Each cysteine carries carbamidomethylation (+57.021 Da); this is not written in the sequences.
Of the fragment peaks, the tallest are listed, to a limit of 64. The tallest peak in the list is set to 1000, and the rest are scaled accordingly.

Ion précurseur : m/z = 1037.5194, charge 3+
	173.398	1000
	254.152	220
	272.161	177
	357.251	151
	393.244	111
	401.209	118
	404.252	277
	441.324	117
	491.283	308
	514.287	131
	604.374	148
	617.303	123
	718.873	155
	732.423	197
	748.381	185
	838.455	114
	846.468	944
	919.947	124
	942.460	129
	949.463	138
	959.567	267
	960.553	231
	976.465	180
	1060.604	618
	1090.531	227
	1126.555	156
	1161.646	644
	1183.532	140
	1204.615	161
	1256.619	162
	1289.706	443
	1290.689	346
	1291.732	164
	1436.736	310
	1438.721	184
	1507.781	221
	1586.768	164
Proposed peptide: ISAIEAYNNLNATNNAM(ox)QTTINQLSSGLK
Assignment confidence: 99%
Mods: oxidation on M17
Chemical formula: C130H216N38O48S
Error: +0.4 ppm
Explained intensity: 56%
Source protein: Flagellin (hag, A0A0D8FYD3)
Location: 9-37
Observed mass: 3109.536 Da
Cleavage: one end was not made by the enzyme
Residues the ladder does not order: I1-A3, I4-E5, A6-Y7, L10-N15, T20-I21, S26-K29
Assigned peaks:
y4+ 404.252
y5+ 491.283
y6+ 604.374
y7+ 732.423
y8+ 846.468
y10+ 1060.604
y11+ 1161.646
y12+ 1289.706
y13+ 1436.736
y13++ 718.873
y14+ 1507.781
b3+ 272.161
b5+ 514.287
b7+ 748.381
b9+ 976.465
b3-H2O+ 254.152
b12-H2O+ 1256.619

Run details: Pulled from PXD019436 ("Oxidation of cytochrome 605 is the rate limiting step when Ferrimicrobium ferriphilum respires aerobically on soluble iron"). The sample analysed here came from Ferrimicrobium acidiphilum DSM 19497. Sample details: run type: fraction series; strain: DSM 19497; material: cells; fraction: basic reverse phase fraction 06. Protease: trypsin. Instrument = Orbitrap Fusion; fragmentation = HCD.